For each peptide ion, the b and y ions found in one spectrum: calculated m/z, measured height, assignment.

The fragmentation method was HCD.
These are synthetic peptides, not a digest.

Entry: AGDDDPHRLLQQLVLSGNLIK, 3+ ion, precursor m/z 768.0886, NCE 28
- 129.066 (2) "b2"
- 147.113 (16) "y1"
- 244.093 (4) "b3"
- 260.197 (12) "y2"
- 359.120 (5) "b4"
- 432.683 (10) "b8++"
- 474.147 (19) "b5"
- 489.225 (25) "b9++"
- 544.345 (14) "y5"
- 545.767 (22) "b10++"
- 606.869 (3) "y11++"
- 609.797 (49) "b11++"
- 631.377 (38) "y6"
- 673.826 (100) "b12++"
- 708.258 (3) "b7"
- 730.368 (90) "b13++"
- 744.461 (71) "y7"
- 779.902 (52) "b14++"
- 798.004 (8) "y14++"
- 836.444 (19) "b15++"
- 843.530 (62) "y8"
- 864.359 (3) "b8"
- 866.533 (4) "y15++"
- 879.960 (8) "b16++"
- 915.060 (33) "y16++"
- 956.614 (25) "y9"
- 965.492 (11) "b18++"
- 972.573 (6) "y17++"
- 977.444 (6) "b9"
- 1022.035 (13) "b19++"
- 1084.672 (12) "y10"
- 1090.528 (12) "b10"
- 1212.731 (8) "y11"
- 1218.586 (6) "b11"
- 1346.645 (4) "b12"

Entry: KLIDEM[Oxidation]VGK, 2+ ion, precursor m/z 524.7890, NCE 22
- 147.113 (13) "y1"
- 204.134 (26) "y2"
- 242.186 (44) "b2"
- 303.203 (7) "y3"
- 355.270 (25) "b3"
- 373.691 (2) "b6++"
- 404.199 (2) "y7++"
- 450.238 (11) "y4"
- 451.736 (2) "b8++"
- 460.742 (5) "y8++"
- 470.297 (55) "b4"
- 579.281 (58) "y5"
- 599.340 (7) "b5"
- 694.308 (38) "y6"
- 746.375 (6) "b6"
- 807.392 (97) "y7"
- 845.444 (15) "b7"
- 902.465 (14) "b8"
- 920.476 (100) "y8"

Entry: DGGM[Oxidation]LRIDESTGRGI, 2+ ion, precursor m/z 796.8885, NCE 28
- 377.113 (1) "b4"
- 503.294 (1) "y5"
- 590.326 (9) "y6"
- 608.836 (4) "y11++"
- 702.830 (13) "b13++"
- 710.864 (1) "y13++"
- 719.368 (28) "y7"
- 731.341 (4) "b14++"
- 739.375 (100) "y14++"
- 759.382 (2) "b7"
- 834.395 (4) "y8"
- 874.409 (15) "b8"
- 947.479 (4) "y9"
- 1003.451 (4) "b9"

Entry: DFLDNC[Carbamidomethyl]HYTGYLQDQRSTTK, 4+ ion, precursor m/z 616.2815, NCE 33
- 147.113 (28) "y1"
- 248.160 (13) "y2"
- 263.103 (70) "b2"
- 349.208 (3) "y3"
- 360.704 (49) "y6++"
- 376.187 (4) "b3"
- 418.217 (3) "y7++"
- 436.240 (3) "y4"
- 482.246 (10) "y8++"
- 538.788 (14) "y9++"
- 566.613 (6) "y14+++"
- 612.243 (8) "b10++"
- 619.956 (13) "y15+++"
- 648.831 (16) "y11++"
- 657.971 (30) "y16+++"
- 696.313 (90) "y17+++"
- 699.355 (27) "y12++"
- 720.400 (20) "y6"
- 734.008 (100) "y18+++"
- 780.886 (35) "y13++"
- 835.427 (22) "y7"
- 849.416 (27) "y14++"
- 929.431 (7) "y15++"
- 963.485 (19) "y8"
- 986.453 (6) "y16++"
- 1043.966 (4) "y17++"
- 1076.569 (5) "y9"
- 1397.702 (5) "y12"

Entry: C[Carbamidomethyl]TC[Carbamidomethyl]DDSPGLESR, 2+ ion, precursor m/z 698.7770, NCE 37
- 175.119 (20) "y1"
- 262.086 (14) "b2"
- 262.151 (60) "y2"
- 391.194 (29) "y3"
- 561.299 (10) "y5"
- 658.352 (100) "y6"
- 745.384 (91) "y7"
- 860.411 (42) "y8"
- 975.438 (41) "y9"
- 1135.468 (58) "y10"

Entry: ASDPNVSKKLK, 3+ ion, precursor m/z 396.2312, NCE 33
- 147.113 (26) "y1"
- 159.076 (13) "b2"
- 260.197 (13) "y2"
- 302.213 (2) "y5++"
- 388.292 (15) "y3"
- 408.769 (8) "y7++"
- 457.295 (100) "y8++"
- 514.809 (7) "y9++"
- 516.387 (7) "y4"
- 558.325 (6) "y10++"
- 603.419 (38) "y5"
- 702.487 (25) "y6"
- 816.530 (31) "y7"
- 913.583 (16) "y8"

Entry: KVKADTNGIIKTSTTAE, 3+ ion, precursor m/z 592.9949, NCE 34
- 148.060 (100) "y1"
- 219.098 (44) "y2"
- 228.171 (7) "b2"
- 320.145 (2) "y3"
- 356.266 (5) "b3"
- 427.303 (2) "b4"
- 542.330 (8) "b5"
- 635.380 (2) "b12++"
- 643.377 (7) "b6"
- 729.420 (2) "b14++"
- 737.368 (8) "y7"
- 814.442 (6) "b8"
- 850.452 (9) "y8"
- 927.526 (4) "b9"
- 1040.610 (3) "b10"